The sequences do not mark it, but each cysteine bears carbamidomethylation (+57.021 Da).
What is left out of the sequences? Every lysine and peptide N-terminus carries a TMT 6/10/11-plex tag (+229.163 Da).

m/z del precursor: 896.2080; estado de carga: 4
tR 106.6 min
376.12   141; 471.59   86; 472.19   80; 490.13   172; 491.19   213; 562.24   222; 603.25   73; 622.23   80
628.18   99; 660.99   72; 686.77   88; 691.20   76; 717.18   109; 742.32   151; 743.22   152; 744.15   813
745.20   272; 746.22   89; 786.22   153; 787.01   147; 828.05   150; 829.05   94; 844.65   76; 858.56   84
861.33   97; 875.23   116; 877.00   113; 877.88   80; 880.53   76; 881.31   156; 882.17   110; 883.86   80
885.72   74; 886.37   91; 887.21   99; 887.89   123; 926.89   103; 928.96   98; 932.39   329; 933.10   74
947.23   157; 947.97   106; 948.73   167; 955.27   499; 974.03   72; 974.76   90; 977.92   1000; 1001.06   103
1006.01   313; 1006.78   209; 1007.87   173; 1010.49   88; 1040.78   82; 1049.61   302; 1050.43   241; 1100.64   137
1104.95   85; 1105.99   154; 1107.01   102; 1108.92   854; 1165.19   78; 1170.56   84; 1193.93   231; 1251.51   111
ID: DANDVPIQCEISPLISYAGEGLEGYVADK (90%)
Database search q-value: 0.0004
Annotated peaks:
376.12   141 y1; 471.59   86 ?; 472.19   80 ?; 490.13   172 ?; 491.19   213 y2; 562.24   222 y3; 603.25   73 ?; 622.23   80 ?
628.18   99 b4-NH3; 660.99   72 ?; 686.77   88 ?; 691.20   76 ?; 717.18   109 ?; 742.32   151 ?; 743.22   152 ?; 744.15   813 b5
745.20   272 b5 isotope; 746.22   89 ?; 786.22   153 ?; 787.01   147 ?; 828.05   150 ?; 829.05   94 ?; 844.65   76 y14++; 858.56   84 ?
861.33   97 ?; 875.23   116 ?; 877.00   113 ?; 877.88   80 ?; 880.53   76 ?; 881.31   156 y6; 882.17   110 y6 isotope; 883.86   80 ?
885.72   74 ?; 886.37   91 ?; 887.21   99 ?; 887.89   123 ?; 926.89   103 ?; 928.96   98 ?; 932.39   329 ?; 933.10   74 ?
947.23   157 ?; 947.97   106 b15++; 948.73   167 ?; 955.27   499 ?; 974.03   72 ?; 974.76   90 ?; 977.92   1000 ?; 1001.06   103 ?
1006.01   313 y17++; 1006.78   209 ?; 1007.87   173 ?; 1010.49   88 y7; 1040.78   82 ?; 1049.61   302 y18++; 1050.43   241 ?; 1100.64   137 ?
1104.95   85 ?; 1105.99   154 y19++; 1107.01   102 ?; 1108.92   854 b18++; 1165.19   78 ?; 1170.56   84 y20++; 1193.93   231 ?; 1251.51   111 ?

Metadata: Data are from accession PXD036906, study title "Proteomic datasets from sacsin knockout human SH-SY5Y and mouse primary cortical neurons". Species sampled: Mus musculus. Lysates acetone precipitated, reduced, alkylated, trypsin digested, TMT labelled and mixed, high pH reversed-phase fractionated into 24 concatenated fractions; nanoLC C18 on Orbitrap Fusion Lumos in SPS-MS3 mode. The protease here was trypsin. Acquired with CID fragmentation. MS2 resolution: low (0.5 m/z tolerance).